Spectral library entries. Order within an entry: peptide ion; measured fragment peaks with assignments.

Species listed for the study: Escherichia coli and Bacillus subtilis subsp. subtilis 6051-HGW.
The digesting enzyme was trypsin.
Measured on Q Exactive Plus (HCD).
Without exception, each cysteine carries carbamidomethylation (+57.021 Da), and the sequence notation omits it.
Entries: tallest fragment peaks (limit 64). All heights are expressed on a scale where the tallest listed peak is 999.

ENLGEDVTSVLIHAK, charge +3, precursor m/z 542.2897
m/z 118.2317 I 40, m/z 120.0809 I 54, m/z 129.1021 I 291 [y1-H2O], m/z 130.0858 I 101 [y1-NH3], m/z 136.0752 I 97
m/z 137.8211 I 43, m/z 143.1179 I 53 [LG-CO internal], m/z 147.1123 I 170 [y1], m/z 159.0760 I 52 [GE-CO internal], m/z 159.1124 I 43 [SV-CO internal]
m/z 171.1124 I 54 [LG internal], m/z 173.1272 I 45, m/z 181.0600 I 207, m/z 183.1123 I 55, m/z 187.0712 I 229 [GE internal]
m/z 187.1072 I 251 [SV internal], m/z 200.1394 I 52 [y2-H2O], m/z 201.1234 I 999 [y2-NH3], m/z 209.0549 I 83, m/z 209.1027 I 72 [HA internal]
m/z 215.1033 I 47 [DV internal], m/z 216.0974 I 44 [a2], m/z 218.1495 I 236 [y2], m/z 226.0814 I 371 [b2-H2O], m/z 227.0665 I 167 [b2-NH3]
m/z 229.1183 I 191, m/z 236.0282 I 44, m/z 243.1322 I 48, m/z 244.0920 I 161 [b2], m/z 245.0758 I 66 [ED internal]
m/z 251.1483 I 58 [IH internal], m/z 258.1085 I 100, m/z 267.1837 I 39, m/z 294.1447 I 216, m/z 300.1545 I 54 [LGE internal]
m/z 302.0982 I 333 [GED internal], m/z 306.1448 I 155, m/z 311.1715 I 90, m/z 312.1117 I 41, m/z 355.2083 I 394 [y3]
m/z 362.3882 I 41, m/z 364.2343 I 54 [LIH internal], m/z 373.1738 I 48, m/z 379.1609 I 57, m/z 380.1924 I 90
m/z 415.1824 I 98 [LGED internal], m/z 434.7658 I 58 [y8^2], m/z 442.1898 I 43, m/z 468.2931 I 235 [y4], m/z 486.2199 I 69
m/z 502.2976 I 86, m/z 580.5399 I 39, m/z 581.3749 I 447 [y5], m/z 589.3314 I 223, m/z 621.3557 I 41
m/z 634.8453 I 61 [y12^2], m/z 652.3346 I 233, m/z 653.3288 I 69, m/z 680.4460 I 236 [y6], m/z 767.4775 I 482 [y7]
m/z 868.5258 I 534 [y8], m/z 967.6068 I 83, m/z 1025.4763 I 51, m/z 1082.6089 I 71 [y10]
Est. probability: 99%

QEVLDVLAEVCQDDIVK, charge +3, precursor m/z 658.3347
m/z 147.1125 I 274 [y1], m/z 173.0917 I 66 [AE-CO internal], m/z 183.1125 I 73, m/z 184.0602 I 68, m/z 185.1283 I 66 [LA internal]
m/z 201.0871 I 363 [AE internal], m/z 201.1238 I 109 [EV-CO internal], m/z 229.1184 I 87 [EV internal], m/z 246.1817 I 270 [y2], m/z 258.1088 I 134 [b2]
m/z 260.1071 I 72 [VC internal], m/z 289.0974 I 143 [CQ internal], m/z 312.1564 I 85, m/z 314.1705 I 40 [LAE internal], m/z 328.1872 I 198 [VLD internal]
m/z 340.1489 I 133 [b3-NH3], m/z 344.1451 I 39 [DDI internal], m/z 357.1768 I 155 [b3], m/z 359.1205 I 100 [QDD internal], m/z 359.2666 I 109 [y3]
m/z 399.2241 I 241 [DVLA internal], m/z 404.1254 I 83 [CQD internal], m/z 430.6994 I 70 [y7-NH3^2], m/z 434.7420 I 139, m/z 439.2084 I 281 [y7^2]
m/z 443.2132 I 39 [DDIV internal], m/z 453.2375 I 80 [b4-NH3], m/z 456.2455 I 67, m/z 470.2637 I 81 [b4], m/z 472.2053 I 100 [QDDI internal]
m/z 474.2951 I 168 [y4], m/z 488.7446 I 63 [y8^2], m/z 502.1263 I 71, m/z 519.1513 I 279 [CQDD internal], m/z 556.2992 I 89
m/z 567.2782 I 240 [b5-H2O], m/z 568.2655 I 219 [b5-NH3], m/z 571.2715 I 136, m/z 585.2889 I 287 [b5], m/z 589.3193 I 263 [y5]
m/z 604.2408 I 84, m/z 614.2244 I 39, m/z 618.2215 I 84, m/z 632.2327 I 146, m/z 656.3604 I 41 [a6]
m/z 666.3434 I 214 [b6-H2O], m/z 667.3337 I 188 [b6-NH3], m/z 669.3819 I 67, m/z 684.3564 I 665 [b6], m/z 700.3514 I 122 [y6-NH3]
m/z 717.3792 I 340 [y6], m/z 731.3067 I 80, m/z 769.4299 I 75, m/z 779.4352 I 111 [b7-H2O], m/z 797.4400 I 246 [b7]
m/z 860.3776 I 121 [y7-NH3], m/z 868.4818 I 147 [b8], m/z 877.4075 I 999 [y7], m/z 976.4767 I 454 [y8], m/z 979.5114 I 72 [b9-H2O]
m/z 997.5233 I 82 [b9], m/z 1087.5120 I 93 [y9-H2O], m/z 1105.5179 I 266 [y9], m/z 1176.5558 I 289 [y10]
Est. probability: 99%